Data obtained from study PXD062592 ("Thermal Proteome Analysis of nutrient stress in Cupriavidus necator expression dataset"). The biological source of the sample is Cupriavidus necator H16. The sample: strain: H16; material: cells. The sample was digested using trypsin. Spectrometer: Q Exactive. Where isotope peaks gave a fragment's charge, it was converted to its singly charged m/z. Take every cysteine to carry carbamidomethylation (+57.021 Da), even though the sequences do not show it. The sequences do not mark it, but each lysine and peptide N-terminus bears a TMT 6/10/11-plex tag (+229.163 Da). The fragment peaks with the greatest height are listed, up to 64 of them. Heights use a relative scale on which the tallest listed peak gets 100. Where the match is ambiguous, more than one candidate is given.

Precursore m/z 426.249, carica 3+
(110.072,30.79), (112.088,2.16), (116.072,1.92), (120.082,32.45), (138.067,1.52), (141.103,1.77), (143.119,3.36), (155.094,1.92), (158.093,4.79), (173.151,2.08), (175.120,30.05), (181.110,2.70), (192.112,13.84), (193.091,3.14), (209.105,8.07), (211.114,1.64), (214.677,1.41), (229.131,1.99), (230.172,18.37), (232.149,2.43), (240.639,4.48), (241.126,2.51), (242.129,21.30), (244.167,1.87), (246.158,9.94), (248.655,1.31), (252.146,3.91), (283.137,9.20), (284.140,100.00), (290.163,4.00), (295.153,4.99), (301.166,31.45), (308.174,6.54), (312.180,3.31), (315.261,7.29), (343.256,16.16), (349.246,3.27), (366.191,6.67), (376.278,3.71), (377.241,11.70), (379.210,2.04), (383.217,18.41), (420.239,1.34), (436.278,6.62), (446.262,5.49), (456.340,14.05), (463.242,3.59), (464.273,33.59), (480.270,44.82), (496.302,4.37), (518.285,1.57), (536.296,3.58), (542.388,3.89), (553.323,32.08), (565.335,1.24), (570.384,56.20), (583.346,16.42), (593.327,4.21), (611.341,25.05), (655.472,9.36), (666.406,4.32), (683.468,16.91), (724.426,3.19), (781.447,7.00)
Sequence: FSFIGLHAR
Conf.: almost certain
Modified residues: only the fixed ones
Elemental formula: C58[13C]4H94N15[15N]O13
Share of listed intensity explained: 47%
Bond coverage: 8 of 8
Organism: Cupriavidus necator
Neutral mass: 1275.725 Da
Residues whose order the peaks leave open: none
Peaks accounted for: 464.27 is b2, 120.08 is immonium F, 553.32 is y5, 110.07 is immonium H, 175.12 is y1, 611.34 is b3, 383.22 is y3, 230.17 is intact tag, 583.35 is a3, 192.11 is y3++, 377.24 is b1, 246.16 is y2, 209.11 is HA internal, 781.45 is b5, 366.19 is y3-NH3, 436.28 is a2, 308.17 is GLH internal, 446.26 is b2-H2O, 158.09 is y1-NH3, 496.30 is y4, 666.41 is y6, 593.33 is b3-H2O, 536.30 is y5-NH3, 349.25 is a1, 724.43 is b4, 181.11 is HA-CO internal, 112.09 is immonium R-NH3, 379.21 is GLHA internal, 229.13 is y2-NH3, 248.66 is y4++